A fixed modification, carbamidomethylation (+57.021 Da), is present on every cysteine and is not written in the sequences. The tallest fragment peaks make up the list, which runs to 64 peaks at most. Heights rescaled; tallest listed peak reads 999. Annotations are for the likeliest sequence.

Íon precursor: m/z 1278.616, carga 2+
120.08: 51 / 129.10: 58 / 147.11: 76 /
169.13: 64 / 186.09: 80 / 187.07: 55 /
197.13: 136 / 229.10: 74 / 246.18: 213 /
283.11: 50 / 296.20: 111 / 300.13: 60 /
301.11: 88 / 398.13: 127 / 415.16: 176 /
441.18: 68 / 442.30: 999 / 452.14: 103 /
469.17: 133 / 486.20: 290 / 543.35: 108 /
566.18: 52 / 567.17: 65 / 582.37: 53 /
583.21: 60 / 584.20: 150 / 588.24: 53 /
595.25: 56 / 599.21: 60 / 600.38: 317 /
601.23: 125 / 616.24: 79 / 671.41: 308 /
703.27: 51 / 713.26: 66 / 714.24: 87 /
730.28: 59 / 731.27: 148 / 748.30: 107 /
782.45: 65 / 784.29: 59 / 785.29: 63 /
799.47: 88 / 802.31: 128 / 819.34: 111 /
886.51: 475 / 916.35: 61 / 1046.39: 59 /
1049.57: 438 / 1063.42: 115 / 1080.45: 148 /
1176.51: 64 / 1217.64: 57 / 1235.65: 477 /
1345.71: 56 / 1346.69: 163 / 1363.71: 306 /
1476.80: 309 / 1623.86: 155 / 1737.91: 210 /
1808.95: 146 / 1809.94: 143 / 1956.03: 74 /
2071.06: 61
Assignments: 147.11 = y1 +K; 246.18 = y2 +V; 442.30 = y4 +PV; 543.35 = y5 +T; 600.38 = y6 +G; 671.41 = y7 +A; 799.47 = y8 +Q; 886.51 = y9 +S; 1049.57 = y10 +Y; 1235.65 = y11 +W; 1363.71 = y12 +Q; 1476.80 = y13 +L; 1623.86 = y14 +F; 1737.91 = y15 +N; 1808.95 = y16 +A; 2071.06 = y18 +DF; 187.07 = b2 +DA; 301.11 = b3 +N; 415.16 = b4 +N; 486.20 = b5 +A; 601.23 = b6 +D; 748.30 = b7 +F; 819.34 = b8 +A; 1080.45 = b10 +NF; 129.10 = y1-H2O; 582.37 = y6-H2O; 782.45 = y8-NH3; 1217.64 = y11-H2O; 1345.71 = y12-H2O; 1346.69 = y12-NH3; 283.11 = b3-H2O; 398.13 = b4-NH3; 469.17 = b5-NH3; 583.21 = b6-H2O; 584.20 = b6-NH3; 730.28 = b7-H2O; 731.27 = b7-NH3; 802.31 = b8-NH3; 916.35 = b9-NH3; 1063.42 = b10-NH3; 1176.51 = b11-NH3; 169.13 = internal-PV-CO; 186.09 = internal-AN; 197.13 = internal-PV; 229.10 = internal-NN; 296.20 = internal-PVV; 300.13 = internal-ANN; 120.08 = F immonium
Candidate: DANNADFANFLQWYSQAGTPVVK
ID confidence: 99%
PTMs: none | Chemical formula: C116H166N30O36 | Monoisotopic mass: 2555.2081 Da | Share of listed intensity explained: 87% | Bonds covered: 20 of 22 | Precursor neutral mass: 2555.217 Da

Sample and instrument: Organism(s): Arabidopsis thaliana. Enzyme: trypsin. Spectra from Q Exactive.